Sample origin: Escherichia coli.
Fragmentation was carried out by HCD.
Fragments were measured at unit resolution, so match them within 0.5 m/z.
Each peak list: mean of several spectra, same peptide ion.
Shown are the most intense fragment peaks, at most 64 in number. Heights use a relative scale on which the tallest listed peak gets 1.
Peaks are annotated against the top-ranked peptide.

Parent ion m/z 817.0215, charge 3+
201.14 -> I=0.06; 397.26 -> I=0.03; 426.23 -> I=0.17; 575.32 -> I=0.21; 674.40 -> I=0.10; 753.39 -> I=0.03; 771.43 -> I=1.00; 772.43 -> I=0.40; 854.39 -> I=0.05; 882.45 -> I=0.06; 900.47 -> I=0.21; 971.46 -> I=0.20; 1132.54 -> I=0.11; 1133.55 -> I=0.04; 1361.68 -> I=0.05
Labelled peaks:
b3: 426.23
y5: 575.32
y6: 674.40
y7-H2O: 753.39
y7: 771.43
y7 M+1: 772.43
b7: 854.39
y8-H2O: 882.45
y8: 900.47
y9: 971.46
y12: 1361.68
Sequences that fit:
* YFDIADEYATEC(+57.02)AEPVAEAER | fairly high
Modifications: carbamidomethylation on C12
Intensity explained: 91%
Bonds covered: 8 of 20
Protein match: Uncharacterized protein YmjA (ymjA, P0ACV8)
Residues the ladder does not order: Y1-D3, I4-E7, Y8-A9, T10-C12, A17-R21